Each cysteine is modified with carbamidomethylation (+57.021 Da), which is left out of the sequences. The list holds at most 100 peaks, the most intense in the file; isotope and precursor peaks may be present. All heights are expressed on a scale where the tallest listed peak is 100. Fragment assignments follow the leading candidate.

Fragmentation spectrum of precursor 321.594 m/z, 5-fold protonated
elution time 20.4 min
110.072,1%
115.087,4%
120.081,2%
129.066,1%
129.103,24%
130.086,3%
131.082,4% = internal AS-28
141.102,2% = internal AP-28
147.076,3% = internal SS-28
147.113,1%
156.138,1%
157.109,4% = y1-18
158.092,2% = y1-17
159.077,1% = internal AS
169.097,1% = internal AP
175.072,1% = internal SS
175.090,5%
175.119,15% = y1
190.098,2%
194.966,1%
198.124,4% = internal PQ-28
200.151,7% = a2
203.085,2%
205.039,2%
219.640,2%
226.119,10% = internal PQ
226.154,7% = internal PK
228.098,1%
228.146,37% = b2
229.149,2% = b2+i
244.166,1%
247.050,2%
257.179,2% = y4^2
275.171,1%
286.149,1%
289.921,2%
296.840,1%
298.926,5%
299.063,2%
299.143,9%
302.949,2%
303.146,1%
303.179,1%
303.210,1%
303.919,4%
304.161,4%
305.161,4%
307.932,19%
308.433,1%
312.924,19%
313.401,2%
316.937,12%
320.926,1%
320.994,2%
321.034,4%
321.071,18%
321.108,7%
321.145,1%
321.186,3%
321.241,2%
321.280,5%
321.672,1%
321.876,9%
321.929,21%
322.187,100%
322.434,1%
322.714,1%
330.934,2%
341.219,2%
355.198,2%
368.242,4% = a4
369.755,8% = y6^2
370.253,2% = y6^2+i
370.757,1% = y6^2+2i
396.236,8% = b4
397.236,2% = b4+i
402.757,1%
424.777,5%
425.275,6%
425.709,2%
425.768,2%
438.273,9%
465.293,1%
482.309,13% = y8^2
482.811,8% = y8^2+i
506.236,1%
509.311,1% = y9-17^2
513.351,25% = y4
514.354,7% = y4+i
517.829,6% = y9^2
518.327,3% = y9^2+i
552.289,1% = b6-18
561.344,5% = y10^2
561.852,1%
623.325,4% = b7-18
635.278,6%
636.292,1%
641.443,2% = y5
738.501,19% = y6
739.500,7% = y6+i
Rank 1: RAPASSAPQPKPLKR (prob. 0.99)
Mods: none
Formula: C70H122N24O19
Calculated mass: 1602.9318 Da
Matched intensity: 38%
Backbone bonds with an ion: 9 of 14
Organism: Homo sapiens
Residues whose order the peaks leave open: R1-A2, P3-A4, P8-Q9, P12-K14

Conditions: Taxon: Homo sapiens. Digested with trypsin. Note that fragmentation was by HCD.